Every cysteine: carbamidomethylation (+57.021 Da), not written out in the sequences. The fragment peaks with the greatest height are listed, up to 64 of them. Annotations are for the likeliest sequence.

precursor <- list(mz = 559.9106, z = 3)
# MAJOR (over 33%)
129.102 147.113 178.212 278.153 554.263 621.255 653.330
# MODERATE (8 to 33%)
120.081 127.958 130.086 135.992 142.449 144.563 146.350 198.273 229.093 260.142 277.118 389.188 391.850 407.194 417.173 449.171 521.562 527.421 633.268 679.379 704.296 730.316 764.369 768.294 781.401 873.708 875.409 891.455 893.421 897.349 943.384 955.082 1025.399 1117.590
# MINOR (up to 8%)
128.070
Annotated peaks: [(147.113, "y_1"), (278.153, "y_2"), (407.194, "y_3"), (554.263, "y_4"), (653.330, "y_5"), (781.401, "y_6"), (621.255, "b_5"), (768.294, "b_6"), (897.349, "b_7"), (449.171, "b_7^2"), (1025.399, "b_8"), (129.102, "y_1-18"), (130.086, "y_1-17"), (260.142, "y_2-18"), (389.188, "y_3-18"), (764.369, "y_6-17"), (893.421, "y_7-17"), (704.296, "b_6-64"), (277.118, "FE internal"), (120.081, "imm. F")]
Rank 1: KM[+15.9949]ESEM[+15.9949]EQVFEMK [99%]
Modifications: oxidation on M2 and oxidation on M6; Theoretical neutral mass: 1676.7096 Da; Precursor error: +0.2 ppm; Measured neutral mass: 1676.710 Da; Order taken from the database: K1-E5

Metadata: Organisms in this study: Spodoptera frugiperda and Trichoplusia ni. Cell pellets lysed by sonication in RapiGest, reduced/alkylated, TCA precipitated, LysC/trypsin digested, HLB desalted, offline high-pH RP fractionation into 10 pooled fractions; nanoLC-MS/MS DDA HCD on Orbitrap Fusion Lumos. Conditions of this sample: strain: High Five; material: cells; extract: tryptic peptides, high pH reversed-phase prefractionated; method: MaxQuant Andromeda peak list, HCD FTMS. Proteolysis was carried out with trypsin. Note that fragments of known charge are reported as if singly charged.